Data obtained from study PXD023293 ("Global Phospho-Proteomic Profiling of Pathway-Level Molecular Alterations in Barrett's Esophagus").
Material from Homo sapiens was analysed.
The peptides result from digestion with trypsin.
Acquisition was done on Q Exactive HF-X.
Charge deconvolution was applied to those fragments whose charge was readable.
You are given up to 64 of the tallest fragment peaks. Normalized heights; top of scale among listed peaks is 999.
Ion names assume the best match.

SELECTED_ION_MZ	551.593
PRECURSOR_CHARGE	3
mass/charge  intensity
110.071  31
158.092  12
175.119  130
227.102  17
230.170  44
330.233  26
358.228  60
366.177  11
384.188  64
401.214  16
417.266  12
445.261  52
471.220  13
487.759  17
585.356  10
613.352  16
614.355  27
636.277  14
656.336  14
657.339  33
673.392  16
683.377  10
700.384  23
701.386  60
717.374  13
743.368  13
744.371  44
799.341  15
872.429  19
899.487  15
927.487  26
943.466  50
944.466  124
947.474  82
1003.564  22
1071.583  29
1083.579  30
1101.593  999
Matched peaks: {"y1": 175.119, "y5": 636.277, "y6": 799.341, "b1": 358.228, "b5": 717.374, "y1-NH3": 158.092, "a1": 330.233, "immonium H": 110.071, "tag ion": 230.170}
Putative peptide: (+229.16)-QGQSSHYSQMDR
Chance of being right: 0.90
Also possible: none close
Chemical formula: C64[13C]4H106N21[15N]O24S | Calculated mass: 1651.7576 Da | Explained intensity: 16% | Bond coverage: 5 of 11 | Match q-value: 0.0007 | Organism: Homo sapiens | Measured neutral mass: 1651.757 Da | Stretches of unproven order: G2-S5, S8-D11